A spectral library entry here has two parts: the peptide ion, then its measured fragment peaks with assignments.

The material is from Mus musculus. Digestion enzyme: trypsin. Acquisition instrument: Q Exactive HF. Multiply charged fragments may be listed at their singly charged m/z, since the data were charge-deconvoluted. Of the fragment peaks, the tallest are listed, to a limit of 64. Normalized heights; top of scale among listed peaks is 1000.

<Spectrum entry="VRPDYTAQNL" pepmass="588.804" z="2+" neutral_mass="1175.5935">
<mz>101.072 110.072 120.081 127.087 129.103 130.087 131.118 132.102 136.076 141.102 143.118 147.113 155.082 157.134 159.077 169.134 171.113 173.129 175.119 183.113 185.129 185.165 187.072 187.108 197.129 200.140 201.124 212.092 215.139 226.083 226.119 228.135 229.119 239.151 240.135 242.150 244.093 246.145 256.177 258.146 279.134 286.177 288.203 305.061 331.177 359.172 360.175 369.213 370.217 468.258 471.258 499.253 517.265 517.285 544.277 631.321 714.358 732.367 738.378 775.412 803.406 903.468 931.464 1046.491</mz>
<intensity>348 420 394 313 833 137 170 205 589 89 97 372 209 386 390 172 104 476 373 105 246 93 154 190 90 460 400 173 90 91 82 158 473 287 113 92 178 299 187 389 87 127 648 185 97 92 175 141 222 92 376 221 1000 127 123 130 149 258 89 92 487 132 371 245</intensity>
<annotation>"immonium Q" "" "" "" "" "" "" "y1+" "immonium Y" "" "" "" "" "" "" "" "" "" "" "" "" "" "" "" "" "" "" "" "" "" "" "y2-H2O+" "y2-NH3+" "b2-NH3+" "" "" "" "y2+" "b2+" "" "" "" "" "" "" "" "" "" "" "b4+" "" "" "" "" "" "b5+" "b6-H2O+" "b6+" "" "a7+" "b7+" "a8+" "b8+" ""</annotation>
</Spectrum>
Match probability: 99%

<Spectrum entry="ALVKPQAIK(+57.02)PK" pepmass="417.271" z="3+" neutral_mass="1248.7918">
<mz>104.054 110.072 111.056 120.081 129.103 130.087 136.076 141.103 147.113 157.134 158.093 169.098 173.129 173.135 175.120 185.129 185.165 186.124 221.104 226.119 226.156 228.171 236.156 244.166 247.120 268.166 284.104 285.136 288.204 297.157 303.215 336.102 374.252 382.246 384.168 410.241 423.262 429.283 470.216 471.305 521.228 538.337 546.233 595.358 608.259 609.349 613.405 623.378 629.338 634.369 693.349 703.334 721.344 781.495 794.429 803.480 821.488 834.395 838.517 910.550 966.613 1065.682 1078.557 1125.588</mz>
<intensity>52 402 129 110 980 180 1000 97 193 670 53 126 60 48 325 137 85 237 337 127 75 70 629 172 74 140 67 58 192 128 75 99 218 50 118 142 56 65 50 820 69 58 54 59 75 59 113 63 57 66 46 56 61 248 47 50 46 626 799 125 241 130 68 56</intensity>
<annotation>"" "" "" "" "y1-H2O+" "y1-NH3+" "" "" "y1+" "a2+" "" "" "" "" "" "b2+" "" "" "" "" "y2-H2O+" "" "" "y2+" "" "" "" "" "" "internal PQA" "" "" "" "" "" "internal PQAI" "" "y3+" "" "" "" "" "" "internal PQAIK(+57.02)" "" "" "y5+" "" "" "" "" "" "" "" "" "" "y7-NH3+" "" "y7+" "" "y8+" "y9+" "" ""</annotation>
</Spectrum>
Match probability: 90%

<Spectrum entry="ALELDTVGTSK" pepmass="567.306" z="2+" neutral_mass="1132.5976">
<mz>101.072 102.056 104.053 110.072 118.464 120.081 129.103 130.050 130.065 130.087 132.102 136.076 141.066 141.102 143.118 147.077 147.113 156.077 157.097 157.134 158.092 159.077 159.092 169.097 169.134 173.092 173.129 175.119 182.082 185.092 185.129 187.144 197.129 199.108 201.123 203.103 203.122 203.139 207.113 215.139 217.082 227.103 231.116 234.145 240.134 243.134 284.161 288.138 303.145 305.057 314.171 335.192 340.151 359.212 374.204 392.214 491.283 577.310 592.330 707.357 820.442 911.456 931.473 949.483</mz>
<intensity>30 108 36 108 26 229 390 53 24 94 65 210 20 55 60 27 106 31 71 1000 21 26 26 50 22 70 31 81 81 109 514 38 59 30 54 27 86 34 29 92 28 85 73 102 23 89 50 143 23 59 151 45 26 104 50 182 62 44 89 145 180 26 58 207</intensity>
<annotation>"" "immonium E" "" "" "" "" "y1-H2O+" "" "" "y1-NH3+" "" "" "internal GT-H2O" "" "" "" "y1+" "" "internal VG" "a2+" "" "internal GT" "" "" "" "" "internal TV-CO" "" "" "" "b2+" "" "" "" "internal TV" "" "" "" "" "internal LE-CO" "internal DT" "" "" "y2+" "" "internal LE" "" "" "" "" "b3+" "y3+" "" "" "y4-H2O+" "y4+" "y5+" "" "y6+" "y7+" "y8+" "" "y9-H2O+" "y9+"</annotation>
</Spectrum>
Match probability: 99%

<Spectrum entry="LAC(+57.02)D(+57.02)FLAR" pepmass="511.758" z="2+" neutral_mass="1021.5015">
<mz>101.072 102.056 104.054 110.072 112.088 117.067 120.081 129.066 129.103 130.050 130.066 130.087 133.044 136.076 143.118 147.077 147.113 156.077 157.134 158.093 159.092 170.061 173.129 175.120 183.113 185.129 187.108 187.145 199.181 201.124 215.104 215.140 230.078 235.120 240.135 242.187 246.157 249.160 253.130 275.209 333.087 351.142 359.241 361.200 388.293 438.174 442.279 468.295 480.156 487.362 506.310 560.280 571.322 586.431 657.379 678.360 708.412 760.384 795.400 800.392 838.391 909.427 1114.627 1486.792</mz>
<intensity>138 184 123 228 82 71 831 127 720 75 1000 190 360 563 94 60 253 83 751 118 109 228 209 536 86 365 60 105 150 79 60 99 106 114 87 112 318 70 433 171 112 79 126 116 96 64 213 101 67 134 228 146 193 108 99 487 78 122 74 263 759 375 159 204</intensity>
<annotation>"" "" "" "" "immonium R-NH3" "" "immonium F" "" "" "" "" "" "immonium C(cam)" "" "" "" "" "" "a2+" "y1-NH3+" "" "" "" "y1+" "" "b2+" "" "" "" "" "" "" "" "" "" "" "y2+" "" "" "" "" "" "y3+" "" "" "" "" "" "internal C(+57.02)D(+57.02)F" "" "y4+" "" "" "" "" "y5+" "" "" "" "" "y6+" "y7+" "" ""</annotation>
</Spectrum>
Match probability: 90%

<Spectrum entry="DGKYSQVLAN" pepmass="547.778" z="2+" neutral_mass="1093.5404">
<mz>101.072 110.072 115.087 120.081 128.108 129.103 130.066 133.061 136.076 143.082 147.113 157.098 157.134 159.077 159.092 173.093 173.129 175.119 185.129 185.165 187.072 187.108 188.071 201.124 203.082 204.098 204.135 205.097 213.160 216.114 217.082 219.113 223.156 230.114 240.135 245.077 251.151 256.166 262.119 272.161 299.136 301.151 315.166 317.146 327.167 335.174 370.209 388.220 398.205 416.215 464.215 618.333 679.306 729.392 747.377 760.364 777.365 778.374 806.390 834.387 852.471 863.414 891.407 891.457</mz>
<intensity>57 109 142 141 51 343 55 1000 271 161 82 68 298 103 247 54 834 150 268 73 364 131 441 365 253 466 100 273 97 64 91 54 57 118 73 51 83 68 179 92 179 53 70 85 109 67 86 64 202 56 53 53 215 55 55 57 53 362 50 126 52 145 339 52</intensity>
<annotation>"immonium Q" "" "" "" "" "" "" "y1+" "immonium Y" "" "" "" "" "" "" "" "" "" "" "" "y2-NH3+" "" "" "" "" "y2+" "" "" "" "" "" "" "" "" "" "" "" "" "" "" "" "b3+" "internal SQV" "" "" "" "" "" "" "" "b4+" "" "b6+" "" "" "b7-H2O+" "" "b7+" "" "" "" "" "" "b8+"</annotation>
</Spectrum>
Match probability: 99%